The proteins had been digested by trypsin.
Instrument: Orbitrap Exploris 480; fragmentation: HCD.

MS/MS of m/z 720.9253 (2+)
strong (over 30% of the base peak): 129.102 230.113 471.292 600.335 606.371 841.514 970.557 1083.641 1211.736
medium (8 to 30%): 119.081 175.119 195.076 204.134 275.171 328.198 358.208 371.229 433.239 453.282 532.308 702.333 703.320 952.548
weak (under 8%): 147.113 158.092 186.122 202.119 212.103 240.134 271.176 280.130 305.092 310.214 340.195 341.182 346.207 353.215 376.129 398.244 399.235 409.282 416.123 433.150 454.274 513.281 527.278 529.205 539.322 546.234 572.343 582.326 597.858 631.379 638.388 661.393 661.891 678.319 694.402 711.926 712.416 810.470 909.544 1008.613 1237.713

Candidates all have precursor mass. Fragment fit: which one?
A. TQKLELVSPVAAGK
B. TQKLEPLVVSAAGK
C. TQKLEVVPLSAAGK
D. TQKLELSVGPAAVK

B, that is, TQKLEPLVVSAAGK. Matched fragment ions of the b and y series: 14 for A, 20 for B, 16 for C and 10 for D.

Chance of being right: 0.99
Peak annotations: y(1)-H2O at 129.102; y(1) at 147.113; y(2)-H2O at 186.122; a(2) at 202.119; y(2) at 204.134; b(2)-H2O at 212.103; b(2) at 230.113; y(3) at 275.171; int PLV at 310.214; y(4)-H2O at 328.198; b(3)-H2O at 340.195; b(3)-NH3 at 341.182; y(4) at 346.207; int KLE-H2O at 353.215; b(3) at 358.208; int KLE at 371.229; int PLVV at 409.282; y(5) at 433.239; b(4)-H2O at 453.282; b(4) at 471.292; y(6) at 532.308; b(10)-H2O^2 at 539.322; a(5) at 572.343; b(5)-H2O at 582.326; y(12)-NH3^2 at 597.858; b(5) at 600.335; y(12)^2 at 606.371; y(7) at 631.379; y(13)-H2O^2 at 661.393; y(13)-NH3^2 at 661.891; precursor-H2O^2 at 711.926; precursor-NH3^2 at 712.416; b(7) at 810.470; y(9) at 841.514; b(8) at 909.544; y(10)-H2O at 952.548; y(10) at 970.557; b(9) at 1008.613; y(11) at 1083.641; y(12) at 1211.736; b(12) at 1237.713